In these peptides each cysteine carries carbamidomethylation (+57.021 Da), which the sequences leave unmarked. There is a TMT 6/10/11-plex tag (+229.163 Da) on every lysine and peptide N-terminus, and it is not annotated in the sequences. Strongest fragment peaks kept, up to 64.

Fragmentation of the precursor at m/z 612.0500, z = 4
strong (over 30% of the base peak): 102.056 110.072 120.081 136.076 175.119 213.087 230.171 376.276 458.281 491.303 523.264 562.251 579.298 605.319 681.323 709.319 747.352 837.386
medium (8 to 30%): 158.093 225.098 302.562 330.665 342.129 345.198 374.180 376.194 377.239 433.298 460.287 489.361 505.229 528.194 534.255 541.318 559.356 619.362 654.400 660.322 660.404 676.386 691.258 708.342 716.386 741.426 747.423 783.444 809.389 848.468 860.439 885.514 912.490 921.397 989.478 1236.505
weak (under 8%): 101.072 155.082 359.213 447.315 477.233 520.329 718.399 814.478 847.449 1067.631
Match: DCGFPDEGEYVVTAGQDK (99%)
Chemical formula: C100[13C]8H163N23[15N]2O37S | Precursor mass error: +5.6 ppm | Matched intensity: 51% | Bonds covered: 12 of 17 | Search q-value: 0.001 | From protein: Titin (Ttn, A2ASS6) | Residues: 14583-14600 | Residues the ladder does not order: P5-D6, E7-E9, Y10-V12
Annotated peaks:
  230.171 tag ion
  120.081 Imm-F
  376.276 y1
  562.251 b3
  136.076 Imm-Y
  709.319 b4
  681.323 a4
  102.056 Imm-E
  491.303 y2
  676.386 y4
  345.198 b1
  505.229 b2
  848.468 y6
  747.423 y5
  921.397 b6
  528.194 int(PDEGE)
  534.255 a3
  1236.505 b9
  691.258 int(PDEGEY)
  342.129 int(PDE)
  619.362 y3
  477.233 a2
  101.072 Imm-Q
Probably co-isolated: DIM[+15.9949]IEELSHFSNR (3+, m/z 612.65): y1 175.119, y3 376.194, b2 458.281, y4 523.264, b3 605.319, y5 660.322, b4 718.399, y6 747.352, b5 847.449, y7 860.439, y8 989.478

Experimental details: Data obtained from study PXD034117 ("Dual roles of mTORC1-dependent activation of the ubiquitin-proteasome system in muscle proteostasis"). The sample was sourced from Mus musculus. Enzyme: trypsin. Spectra were acquired on Q Exactive HF.